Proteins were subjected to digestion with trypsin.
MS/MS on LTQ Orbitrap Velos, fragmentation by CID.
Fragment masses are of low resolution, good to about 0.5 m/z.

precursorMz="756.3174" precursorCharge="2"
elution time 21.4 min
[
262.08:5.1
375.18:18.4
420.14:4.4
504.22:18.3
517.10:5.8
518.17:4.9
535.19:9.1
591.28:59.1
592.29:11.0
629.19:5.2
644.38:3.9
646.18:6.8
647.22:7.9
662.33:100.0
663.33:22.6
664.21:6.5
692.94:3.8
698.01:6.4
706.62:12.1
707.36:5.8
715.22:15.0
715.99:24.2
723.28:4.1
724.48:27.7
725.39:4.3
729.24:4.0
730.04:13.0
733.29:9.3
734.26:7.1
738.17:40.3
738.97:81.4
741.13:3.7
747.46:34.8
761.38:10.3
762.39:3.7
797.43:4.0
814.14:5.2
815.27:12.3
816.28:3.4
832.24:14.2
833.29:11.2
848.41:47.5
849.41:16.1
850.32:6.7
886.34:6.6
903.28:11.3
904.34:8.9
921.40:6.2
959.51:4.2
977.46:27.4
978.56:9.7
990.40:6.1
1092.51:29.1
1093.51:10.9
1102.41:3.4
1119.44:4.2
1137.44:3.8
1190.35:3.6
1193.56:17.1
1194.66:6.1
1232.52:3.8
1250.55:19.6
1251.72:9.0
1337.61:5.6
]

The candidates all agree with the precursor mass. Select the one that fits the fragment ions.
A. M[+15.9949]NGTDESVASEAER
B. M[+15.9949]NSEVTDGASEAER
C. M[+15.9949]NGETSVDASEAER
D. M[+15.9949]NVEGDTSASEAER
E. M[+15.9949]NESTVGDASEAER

Pick A, M[+15.9949]NGTDESVASEAER. b and y ions matched to peaks: 18 for A, 11 for B, 11 for C, 10 for D and 11 for E.

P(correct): 99%
Peak labels: 262.08 = b2, 375.18 = y3, 420.14 = b4, 504.22 = y4, 517.10 = b5-H2O, 535.19 = b5, 591.28 = y5, 592.29 = y5 isotope, 644.38 = y6-H2O, 646.18 = b6-H2O, 647.22 = b6-NH3, 662.33 = y6, 663.33 = y6 isotope, 664.21 = b6, 723.28 = a7, 733.29 = b7-H2O, 747.46 = precursor-H2O^2+, 761.38 = y7, 762.39 = y7 isotope, 832.24 = b8-H2O, 848.41 = y8, 849.41 = y8 isotope, 850.32 = b8, 903.28 = b9-H2O, 921.40 = b9, 959.51 = y9-H2O, 977.46 = y9, 978.56 = y9 isotope, 990.40 = b10-H2O, 1092.51 = y10, 1093.51 = y10 isotope, 1119.44 = b11-H2O, 1137.44 = b11, 1193.56 = y11, 1194.66 = y11 isotope, 1232.52 = y12-H2O, 1250.55 = y12, 1251.72 = y12 isotope, 1337.61 = b13